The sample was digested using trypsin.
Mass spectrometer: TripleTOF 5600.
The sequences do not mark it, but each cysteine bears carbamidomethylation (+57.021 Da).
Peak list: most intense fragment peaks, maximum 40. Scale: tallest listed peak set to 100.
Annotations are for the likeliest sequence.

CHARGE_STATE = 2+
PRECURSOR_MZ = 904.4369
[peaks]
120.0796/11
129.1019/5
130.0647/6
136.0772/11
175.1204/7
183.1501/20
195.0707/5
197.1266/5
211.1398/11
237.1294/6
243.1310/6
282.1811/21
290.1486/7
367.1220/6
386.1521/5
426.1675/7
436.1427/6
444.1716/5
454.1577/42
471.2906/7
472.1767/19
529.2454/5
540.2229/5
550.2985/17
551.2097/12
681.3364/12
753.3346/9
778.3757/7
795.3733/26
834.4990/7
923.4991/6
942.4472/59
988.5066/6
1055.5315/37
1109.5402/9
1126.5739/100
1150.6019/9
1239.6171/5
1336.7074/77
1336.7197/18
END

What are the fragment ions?
y1	175.1204
y2	290.1486
y4	550.2985
y5	681.3364
y6	795.3733
y7	942.4472
y8	1055.5315
y9	1126.5739
y11	1336.7074
b5	472.1767
b8	753.3346
b4-H2O	367.1220
b5-H2O	454.1577
b6-H2O	551.2097
b11-H2O	1109.5402
a5	444.1716
PIA internal	282.1811
immonium F	120.0796

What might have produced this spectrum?
* [Gln->pyro-Glu]-QTDGSPIALFNMFIDR (prob. 0.99)

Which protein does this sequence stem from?
Dynein axonemal heavy chain 7 (A0A4X1VG08), residues 2449 to 2464; the same sequence is also encoded elsewhere (other genes: 4).